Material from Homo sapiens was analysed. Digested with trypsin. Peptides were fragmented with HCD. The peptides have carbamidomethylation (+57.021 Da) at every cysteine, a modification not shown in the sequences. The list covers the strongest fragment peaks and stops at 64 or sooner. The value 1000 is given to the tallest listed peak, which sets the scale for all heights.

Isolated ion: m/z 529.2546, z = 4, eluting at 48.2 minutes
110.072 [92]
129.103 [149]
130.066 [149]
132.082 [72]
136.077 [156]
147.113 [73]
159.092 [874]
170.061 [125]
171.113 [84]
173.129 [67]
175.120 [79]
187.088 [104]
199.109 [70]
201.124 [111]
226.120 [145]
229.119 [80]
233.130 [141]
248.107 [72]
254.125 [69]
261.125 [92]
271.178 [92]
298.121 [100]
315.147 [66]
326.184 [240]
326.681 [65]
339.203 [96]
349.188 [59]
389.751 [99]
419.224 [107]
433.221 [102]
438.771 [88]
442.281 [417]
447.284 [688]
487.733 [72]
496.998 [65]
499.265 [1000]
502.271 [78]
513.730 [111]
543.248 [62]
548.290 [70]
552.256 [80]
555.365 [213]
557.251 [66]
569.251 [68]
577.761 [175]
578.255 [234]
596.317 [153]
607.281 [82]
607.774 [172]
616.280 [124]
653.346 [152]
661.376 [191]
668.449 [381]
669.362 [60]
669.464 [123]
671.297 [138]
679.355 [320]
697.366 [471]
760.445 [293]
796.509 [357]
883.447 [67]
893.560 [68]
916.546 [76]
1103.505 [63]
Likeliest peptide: NRLDPTWQEMLNHATCK, 0.99
Modified residues: only the fixed ones | Calculated monoisotopic mass: 2112.9833 Da | Precursor error: +2.8 ppm | Intensity explained: 37% | Bonds covered: 7 of 16 | Source protein: SH3 domain-binding protein 5-like (SH3BP5L, Q7L8J4)
Assigned peaks: 110.072 [imm H], 129.103 [y1-H2O], 147.113 [y1], 159.092 [imm W], 254.125 [b2-NH3], 349.188 [b6²⁺], 433.221 [b7-H2O²⁺], 487.733 [y8²⁺], 499.265 [b4], 543.248 [y9-H2O²⁺], 552.256 [y9²⁺], 596.317 [b5], 607.281 [y10-H2O²⁺], 607.774 [y10-NH3²⁺], 679.355 [b6-H2O], 697.366 [b6], 883.447 [b7], 1103.505 [y9]